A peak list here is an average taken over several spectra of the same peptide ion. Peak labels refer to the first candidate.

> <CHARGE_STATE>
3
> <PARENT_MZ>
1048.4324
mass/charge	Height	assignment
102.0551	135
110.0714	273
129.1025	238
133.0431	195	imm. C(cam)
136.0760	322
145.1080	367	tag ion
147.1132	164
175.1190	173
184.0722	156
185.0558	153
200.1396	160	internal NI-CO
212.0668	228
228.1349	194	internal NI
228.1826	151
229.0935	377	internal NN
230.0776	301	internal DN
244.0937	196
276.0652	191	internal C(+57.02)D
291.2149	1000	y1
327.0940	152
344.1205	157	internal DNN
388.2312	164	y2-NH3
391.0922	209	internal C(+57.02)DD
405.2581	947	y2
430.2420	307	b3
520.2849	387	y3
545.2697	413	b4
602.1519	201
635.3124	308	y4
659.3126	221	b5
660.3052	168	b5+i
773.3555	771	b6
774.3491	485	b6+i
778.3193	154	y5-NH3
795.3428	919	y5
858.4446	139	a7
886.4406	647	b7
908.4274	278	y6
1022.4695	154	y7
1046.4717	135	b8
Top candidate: (+144.10)-IGDDNNIC(+57.02)DDNNIC(+57.02)DDNNIC(+57.02)DDNK(+144.10)
ID confidence: 0.99
Modifications: an iTRAQ 4-plex tag on the N-terminus, carbamidomethylation on C8, carbamidomethylation on C14, carbamidomethylation on C20 and an iTRAQ 4-plex tag on K24 | Elemental formula: C115[13C]6H191N37[15N]2O53S3 | Calculated mass: 3142.2754 Da | Bond coverage: 13 of 23 | Stretches of unproven order: I1-D3, D9-N17

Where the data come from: Organism of origin: Plasmodium falciparum. Fragmentation mode: HCD.